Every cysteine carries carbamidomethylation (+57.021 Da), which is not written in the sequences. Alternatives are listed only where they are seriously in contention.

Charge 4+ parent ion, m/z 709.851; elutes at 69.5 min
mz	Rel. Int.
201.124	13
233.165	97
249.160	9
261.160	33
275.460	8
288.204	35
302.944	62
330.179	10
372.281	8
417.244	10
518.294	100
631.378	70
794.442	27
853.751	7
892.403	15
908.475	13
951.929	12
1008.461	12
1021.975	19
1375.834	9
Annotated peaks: 288.204 y_2, 417.244 y_3, 631.378 y_5, 794.442 y_6, 908.475 y_7, 261.160 b_2, 518.294 b_5, 1021.975 b_17^2, 330.179 b_3-18, 233.165 a_2, 201.124 int. IS
Candidate sequences:
1. FISLGEACKKVFLDCCNYITELR, high, 90%
Formula: C125H198N32O37S3
Calculated monoisotopic mass: 2835.3758 Da
Intensity explained: 75%
From protein: Complement C3 (C3, P01024)
Residues: 713-735
Organism: Homo sapiens
Precursor neutral mass: 2835.375 Da

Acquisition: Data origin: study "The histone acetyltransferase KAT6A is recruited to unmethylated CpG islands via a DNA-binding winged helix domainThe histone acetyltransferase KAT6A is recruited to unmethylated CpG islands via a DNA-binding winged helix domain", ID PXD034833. Material from Homo sapiens was analysed. Experimental condition: strain: HEK293; material: cells; extract: FLAG immunoprecipitation. The protease used was trypsin. How were the spectra acquired? On Q Exactive HF, using HCD.